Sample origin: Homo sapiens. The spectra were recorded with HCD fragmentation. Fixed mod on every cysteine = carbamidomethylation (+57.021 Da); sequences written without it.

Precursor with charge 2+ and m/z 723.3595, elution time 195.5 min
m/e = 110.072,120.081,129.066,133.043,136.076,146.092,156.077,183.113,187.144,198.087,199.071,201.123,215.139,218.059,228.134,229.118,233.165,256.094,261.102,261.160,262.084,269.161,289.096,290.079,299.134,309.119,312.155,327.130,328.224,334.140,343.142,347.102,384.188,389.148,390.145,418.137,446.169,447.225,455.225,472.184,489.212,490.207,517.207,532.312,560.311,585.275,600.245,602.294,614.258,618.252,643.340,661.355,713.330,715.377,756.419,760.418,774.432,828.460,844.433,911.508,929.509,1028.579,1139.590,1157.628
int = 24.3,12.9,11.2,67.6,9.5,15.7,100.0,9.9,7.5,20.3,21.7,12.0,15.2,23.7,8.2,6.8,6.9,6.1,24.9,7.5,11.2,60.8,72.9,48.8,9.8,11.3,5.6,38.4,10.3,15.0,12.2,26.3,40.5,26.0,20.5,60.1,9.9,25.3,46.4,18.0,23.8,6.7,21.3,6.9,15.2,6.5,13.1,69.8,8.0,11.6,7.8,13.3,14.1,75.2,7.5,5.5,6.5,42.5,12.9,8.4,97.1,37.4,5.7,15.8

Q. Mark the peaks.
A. 156.077: y1 +H, 269.161: y2 +L, 384.188: y3 +D, 455.225: y4 +A, 602.294: y5 +F, 715.377: y6 +L, 828.460: y7 +I, 929.509: y8 +T, 1028.579: y9 +V, 1157.628: y10 +E, 129.066: b2 +AG, 289.096: b3 +C, 418.137: b4 +E, 517.207: b5 +V, 618.252: b6 +T, 600.245: b6-H2O, 713.330: b7-H2O, 261.102: a3, 390.145: a4, 489.212: a5, 183.113: internal VT-H2O, 187.144: internal TI-CO, 201.123: internal VT, 215.139: internal TI, 218.059: internal GC, 229.118: internal EV, 233.165: internal LF-CO, 261.160: internal LF, 262.084: internal CE-CO, 290.079: internal CE, 328.224: internal TIL, 334.140: internal FAD, 347.102: internal GCE, 389.148: internal CEV, 446.169: internal GCEV, 447.225: internal LFAD, 110.072: imm. H, 120.081: imm. F, 133.043: imm. C(cam)

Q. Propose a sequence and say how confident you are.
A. AGCEVTILFADLH
Estimated confidence: 99%

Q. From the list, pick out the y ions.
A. y1, y2, y3, y4, y5, y6, y7, y8, y9 and y10.

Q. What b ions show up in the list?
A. b2, b3, b4, b5 and b6.